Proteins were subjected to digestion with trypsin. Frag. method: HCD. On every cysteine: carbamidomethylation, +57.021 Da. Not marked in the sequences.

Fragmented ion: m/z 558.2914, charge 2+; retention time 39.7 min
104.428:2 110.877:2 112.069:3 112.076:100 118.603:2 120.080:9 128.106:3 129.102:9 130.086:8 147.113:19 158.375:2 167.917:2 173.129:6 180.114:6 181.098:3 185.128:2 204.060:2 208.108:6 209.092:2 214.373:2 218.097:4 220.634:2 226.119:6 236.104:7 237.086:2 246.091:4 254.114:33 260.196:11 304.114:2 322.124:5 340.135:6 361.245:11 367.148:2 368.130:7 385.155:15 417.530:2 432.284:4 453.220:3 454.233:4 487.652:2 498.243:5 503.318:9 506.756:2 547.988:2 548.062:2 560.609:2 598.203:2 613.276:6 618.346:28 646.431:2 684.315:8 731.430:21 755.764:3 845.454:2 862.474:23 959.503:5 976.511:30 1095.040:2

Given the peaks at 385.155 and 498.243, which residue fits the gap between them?
For a gap of 113.088, the match is leucine or isoleucine (L/I), with residue mass 113.084.

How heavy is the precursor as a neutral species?
1114.568 Da = 2 × (m/z − 1.00728).

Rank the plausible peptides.
[+42.0106]-PNMIDAATLK
Confidence: 99%

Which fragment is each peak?
a1 112.076
y1-H2O 129.102
y1-NH3 130.086
y1 147.113
int NM-CO 218.097
a2 226.119
b2-H2O 236.104
b2-NH3 237.086
int NM 246.091
b2 254.114
y2 260.196
y3 361.245
b3-H2O 367.148
b3-NH3 368.130
b3 385.155
y4 432.284
b4 498.243
y5 503.318
b5 613.276
y6 618.346
b6 684.315
y7 731.430
y8-NH3 845.454
y8 862.474
y9-NH3 959.503
y9 976.511

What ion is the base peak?
mz=112.076; ion=a1; description=the first residue (P), charge 1+, minus CO

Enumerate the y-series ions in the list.
y1, y2, y3, y4, y5, y6, y7, y8 and y9.

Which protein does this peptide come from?
Fibrinogen gamma chain (FGG, P02679), residues 102 to 111.

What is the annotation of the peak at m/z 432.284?
The signal at m/z 432.284 is annotated y4: the last 4 residues (ATLK), charge 1+.